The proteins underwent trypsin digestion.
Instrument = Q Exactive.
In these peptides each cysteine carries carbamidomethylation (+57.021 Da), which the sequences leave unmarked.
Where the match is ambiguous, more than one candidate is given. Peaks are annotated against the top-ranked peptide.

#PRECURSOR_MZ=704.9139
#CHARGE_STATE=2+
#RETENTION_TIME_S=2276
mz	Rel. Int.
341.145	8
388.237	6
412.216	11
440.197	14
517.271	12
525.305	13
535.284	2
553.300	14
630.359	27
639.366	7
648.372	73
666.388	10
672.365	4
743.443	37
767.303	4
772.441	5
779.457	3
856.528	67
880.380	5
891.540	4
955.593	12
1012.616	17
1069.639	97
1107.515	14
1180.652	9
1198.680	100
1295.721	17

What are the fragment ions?
y3 at 388.24, y4 at 517.27, y5 at 630.36, y6 at 743.44, y7 at 856.53, y8 at 955.59, y9 at 1012.62, y10 at 1069.64, y11 at 1198.68, y12 at 1295.72, y12^2 at 648.37, b6 at 553.30, b7 at 666.39, b8 at 779.46, y12-H2O^2 at 639.37, b6-H2O at 535.28, a6 at 525.31, internal PEGG at 341.15

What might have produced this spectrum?
LPEGGVLLLENVR
ID confidence: 99%